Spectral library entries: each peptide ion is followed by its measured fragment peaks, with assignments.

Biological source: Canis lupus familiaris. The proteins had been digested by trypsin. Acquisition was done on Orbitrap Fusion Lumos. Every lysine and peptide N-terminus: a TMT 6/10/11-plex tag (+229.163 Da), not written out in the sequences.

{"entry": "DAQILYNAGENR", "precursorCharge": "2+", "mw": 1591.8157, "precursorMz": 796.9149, "msms": [[136.076, 0.12, "imm Y"], [175.118, 0.26, "y1"], [230.170, 0.89, "whole tag"], [272.135, 0.21, "y2-NH3"], [273.212, 0.20], [289.161, 0.44, "y2"], [301.243, 0.24], [329.238, 0.18], [345.197, 0.64, "b1"], [376.275, 0.15], [388.239, 0.17, "a2"], [416.234, 0.48, "b2"], [416.270, 0.16], [433.261, 0.11], [516.298, 0.22, "a3"], [544.292, 1.00, "b3"], [546.263, 0.13, "y5"], [559.808, 0.11], [629.382, 0.25, "a4"], [643.280, 0.22, "y6-NH3"], [657.377, 0.72, "b4"], [660.305, 0.16, "y6"], [770.461, 0.76, "b5"], [788.402, 0.26, "precursor-NH3²⁺"], [823.369, 0.36, "y7"], [933.528, 0.27, "b6"], [936.455, 0.49, "y8"], [975.488, 0.15], [1047.567, 0.21, "b7"], [1049.539, 0.30, "y9"], [1118.605, 0.11, "b8"], [1177.600, 0.22, "y10"], [1248.634, 0.91, "y11"], [1264.663, 0.19], [1346.631, 0.14], [1363.670, 0.16], [1420.689, 0.12], [1434.749, 0.33], [1435.708, 0.28], [1437.713, 0.58]]}
P(correct): 99%

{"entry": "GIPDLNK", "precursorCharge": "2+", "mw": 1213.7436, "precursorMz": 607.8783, "msms": [[173.150, 0.06], [175.119, 0.05], [186.152, 0.03], [213.087, 0.05, "int PD"], [230.158, 0.04], [230.170, 0.57, "whole tag"], [248.181, 0.08], [259.197, 0.07, "a1"], [263.139, 0.10], [287.191, 0.54, "b1"], [311.167, 0.03], [372.280, 0.70, "a2"], [376.276, 0.21, "y1"], [400.249, 0.04], [400.275, 0.52, "b2"], [458.229, 0.03], [473.328, 0.04], [476.696, 0.05], [490.319, 0.16, "y2"], [530.351, 0.04], [599.370, 0.06, "precursor-NH3²⁺"], [603.403, 0.41, "y3"], [612.356, 0.41, "b4"], [660.366, 0.08], [666.099, 0.03], [709.254, 0.03], [718.429, 0.09, "y4"], [725.439, 0.07, "b5"], [815.483, 1.00, "y5"], [839.484, 0.06, "b6"], [857.493, 0.07], [907.371, 0.04], [925.783, 0.04], [928.566, 0.04, "y6"], [985.592, 0.09], [1042.617, 0.07], [1056.627, 0.08], [1059.400, 0.06], [1059.637, 0.29], [1067.446, 0.09]]}
P(correct): 99%

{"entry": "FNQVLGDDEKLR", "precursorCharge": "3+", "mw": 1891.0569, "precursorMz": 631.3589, "msms": [[147.974, 1.00], [175.119, 0.38, "y1"], [194.129, 0.15], [230.170, 0.53, "whole tag"], [248.181, 0.13], [312.179, 0.13], [329.239, 0.12], [376.277, 0.12], [377.238, 0.09, "b1"], [387.755, 0.49, "y4²⁺"], [400.276, 0.30], [426.221, 0.09], [445.269, 0.41, "y5²⁺"], [491.281, 0.10, "b2"], [499.344, 0.27], [506.370, 0.32], [508.309, 0.09], [589.283, 0.15], [613.391, 0.18], [619.341, 0.32, "b3"], [700.319, 0.09], [717.343, 0.22], [718.411, 0.18, "b4"], [728.414, 0.49], [799.450, 0.10], [830.428, 0.13], [860.467, 0.11], [903.766, 0.09], [1003.561, 0.13], [1017.496, 0.09], [1034.515, 0.19], [1061.583, 0.19, "y7"], [1118.567, 0.11, "b8"], [1174.664, 0.22, "y8"], [1515.840, 0.09, "y11"], [1583.837, 0.09], [1662.894, 0.09], [1734.935, 0.22], [1736.950, 0.44], [1827.136, 0.08]]}
P(correct): 99%